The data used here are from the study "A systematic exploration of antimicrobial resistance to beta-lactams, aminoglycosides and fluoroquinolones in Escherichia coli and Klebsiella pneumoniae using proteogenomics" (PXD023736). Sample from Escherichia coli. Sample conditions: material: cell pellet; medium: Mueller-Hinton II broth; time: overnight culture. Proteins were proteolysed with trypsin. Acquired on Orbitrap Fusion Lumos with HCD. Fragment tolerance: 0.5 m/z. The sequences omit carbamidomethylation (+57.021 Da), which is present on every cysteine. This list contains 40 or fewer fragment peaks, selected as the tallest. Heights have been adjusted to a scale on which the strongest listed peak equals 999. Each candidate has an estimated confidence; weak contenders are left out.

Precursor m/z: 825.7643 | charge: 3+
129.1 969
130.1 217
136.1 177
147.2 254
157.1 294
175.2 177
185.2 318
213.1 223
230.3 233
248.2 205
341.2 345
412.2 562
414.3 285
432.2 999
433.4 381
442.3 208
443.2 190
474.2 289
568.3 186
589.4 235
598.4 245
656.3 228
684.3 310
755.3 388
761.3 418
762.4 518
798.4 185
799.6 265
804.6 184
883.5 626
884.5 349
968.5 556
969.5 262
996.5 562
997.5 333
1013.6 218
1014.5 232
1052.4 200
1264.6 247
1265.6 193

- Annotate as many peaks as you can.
  * 147.2 = y1
* 248.2 = y2
* 432.2 = y4
* 684.3 = b6
* 755.3 = b7
* 883.5 = b9
* 996.5 = b10
* 598.4 = b12++
* 799.6 = b16++
* 761.3 = y7-H2O
* 762.4 = y7-NH3
* 1013.6 = b20-H2O++
* 798.4 = a8
* 968.5 = a10
* 129.1 = y1-H2O or b2++
* 442.3 = b9++ or b4
* 656.3 = a6 or b13++
* 433.4 = y4 iso1
* 884.5 = b9 iso1
* 997.5 = b10 iso1

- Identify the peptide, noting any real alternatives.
  VRDALEAAGLKADSAEVSM[Oxidation]IPSTK
Confidence: 99%
Alternative assignments: none

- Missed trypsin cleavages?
  2 skipped, after R2 and K11.

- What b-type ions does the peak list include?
  b6, b7, b9, b10, b12 and b16.

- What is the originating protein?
  Probable transcriptional regulatory protein YebC (yebC, P67176), residues 182 to 205.

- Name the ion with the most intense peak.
  The signal at m/z 432.2 corresponds to y4, namely the last 4 residues (PSTK), charge 1+.